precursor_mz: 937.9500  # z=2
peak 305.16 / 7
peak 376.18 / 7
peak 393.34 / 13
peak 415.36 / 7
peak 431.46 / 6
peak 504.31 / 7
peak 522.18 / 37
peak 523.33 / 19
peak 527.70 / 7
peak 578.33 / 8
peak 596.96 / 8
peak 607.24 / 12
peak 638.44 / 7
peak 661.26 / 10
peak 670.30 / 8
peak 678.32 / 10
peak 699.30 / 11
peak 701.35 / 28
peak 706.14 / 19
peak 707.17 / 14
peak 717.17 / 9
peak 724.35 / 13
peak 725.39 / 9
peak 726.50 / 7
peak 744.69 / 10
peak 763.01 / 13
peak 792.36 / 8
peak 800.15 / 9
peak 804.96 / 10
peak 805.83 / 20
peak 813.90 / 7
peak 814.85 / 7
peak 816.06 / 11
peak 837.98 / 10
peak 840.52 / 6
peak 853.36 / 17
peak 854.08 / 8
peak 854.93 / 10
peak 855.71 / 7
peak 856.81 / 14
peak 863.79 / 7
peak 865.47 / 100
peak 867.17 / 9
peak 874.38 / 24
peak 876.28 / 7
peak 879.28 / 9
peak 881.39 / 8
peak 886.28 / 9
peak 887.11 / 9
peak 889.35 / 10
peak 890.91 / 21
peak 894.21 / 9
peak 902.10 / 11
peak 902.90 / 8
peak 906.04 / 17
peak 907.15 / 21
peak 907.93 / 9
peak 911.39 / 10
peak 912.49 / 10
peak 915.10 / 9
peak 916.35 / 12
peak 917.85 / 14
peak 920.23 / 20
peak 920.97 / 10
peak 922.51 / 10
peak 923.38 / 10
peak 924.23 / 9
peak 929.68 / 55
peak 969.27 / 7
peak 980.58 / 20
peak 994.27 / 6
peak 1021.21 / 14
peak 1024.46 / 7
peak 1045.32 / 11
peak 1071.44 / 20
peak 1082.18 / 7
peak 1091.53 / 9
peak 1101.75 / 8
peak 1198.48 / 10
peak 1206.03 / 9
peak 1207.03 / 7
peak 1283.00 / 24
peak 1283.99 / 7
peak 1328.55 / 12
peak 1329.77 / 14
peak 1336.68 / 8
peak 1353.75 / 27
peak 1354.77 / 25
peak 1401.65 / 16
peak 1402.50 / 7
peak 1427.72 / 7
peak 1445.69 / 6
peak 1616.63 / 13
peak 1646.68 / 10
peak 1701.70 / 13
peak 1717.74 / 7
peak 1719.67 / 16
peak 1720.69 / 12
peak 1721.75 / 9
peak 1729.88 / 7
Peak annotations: {"y3+ +AFR": 393.34, "y4+ +E": 522.18, "y8+": 969.27, "b4+": 578.33, "b5+ +Q": 706.14, "b11+": 1353.75, "y2-NH3+": 305.16, "y3-NH3+": 376.18, "y4-H2O+": 504.31, "y12-NH3+": 1427.72, "b7-NH3+": 889.35, "b11-NH3+": 1336.68, "a5+": 678.32, "precursor-NH3++": 929.68, "b11+ iso1": 1354.77}
Putative IDs: {"(+229.16)-GGSFQVTNSMDEAFR": "99%"}
Modified residues: a TMT 6/10/11-plex tag on the N-terminus; Calculated monoisotopic mass: 1873.8832 Da; Error: +1.2 ppm; From protein: ornithine carbamoyltransferase (PAPYR_676, M4QW99); Protein positions: 263-277; Measured neutral mass: 1873.885 Da; Cleavage: one end was not made by the enzyme; Residues whose order the peaks leave open: G1-F4, V6-T7, N8-D11, A13-R15

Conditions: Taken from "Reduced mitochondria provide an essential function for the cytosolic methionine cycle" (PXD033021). Sample species: Paratrimastix pyriformis. Recorded for this sample: material: cells; tmt channels: differential centrifugation subcellular fractions (LOPIT). Protease for the digest: trypsin. Fragmentation was carried out by CID, with Orbitrap Fusion as the instrument. Fragments were measured at unit resolution, so match them within 0.5 m/z.